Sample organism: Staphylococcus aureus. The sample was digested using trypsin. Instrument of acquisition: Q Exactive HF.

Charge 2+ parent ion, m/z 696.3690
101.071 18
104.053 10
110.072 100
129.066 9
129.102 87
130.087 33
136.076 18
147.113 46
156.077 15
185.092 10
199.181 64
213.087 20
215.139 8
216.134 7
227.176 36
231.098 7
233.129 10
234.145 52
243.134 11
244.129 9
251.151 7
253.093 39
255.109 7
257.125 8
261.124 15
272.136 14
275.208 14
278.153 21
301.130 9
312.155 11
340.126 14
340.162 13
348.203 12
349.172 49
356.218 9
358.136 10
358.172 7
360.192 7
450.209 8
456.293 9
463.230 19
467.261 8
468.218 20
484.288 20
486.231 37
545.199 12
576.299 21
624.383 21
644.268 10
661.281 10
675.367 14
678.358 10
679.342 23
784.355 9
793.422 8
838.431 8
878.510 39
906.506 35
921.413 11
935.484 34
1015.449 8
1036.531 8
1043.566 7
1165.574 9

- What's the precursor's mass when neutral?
  The calculation (m/z − 1.00728) × 2 returns 1390.723 Da.

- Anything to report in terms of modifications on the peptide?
  Yes, this peptide has deamidation on N10.

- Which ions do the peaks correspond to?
  y1 +K at 147.113; y2 +S at 234.145; y3 +N[Deamidated] at 349.172; y4 +H at 486.231; b2 +RD at 272.136; b4 +VL at 484.288; b7 +PDP at 793.422; b8 +I at 906.506; b9 +H at 1043.566; y1-H2O at 129.102; y1-NH3 at 130.087; y2-H2O at 216.134; y4-H2O at 468.218; b2-NH3 at 255.109; b4-NH3 at 467.261; b6-H2O at 678.358; b6-NH3 at 679.342; a4 at 456.293; a8 at 878.510; int(HN[Deamidated]S) at 340.126; int(PIH) at 348.203; int(DPIH) at 463.230; H immonium at 110.072

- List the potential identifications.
  RDVLPDPIHN[Deamidated]SK (prob. 0.99)

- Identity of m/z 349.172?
  Ion: y3. m/z: 349.172. Corresponds to the last 3 residues (NSK), charge 1+.

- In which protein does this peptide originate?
  Small ribosomal subunit protein uS7 (rpsG, P66615), residues 10 to 21.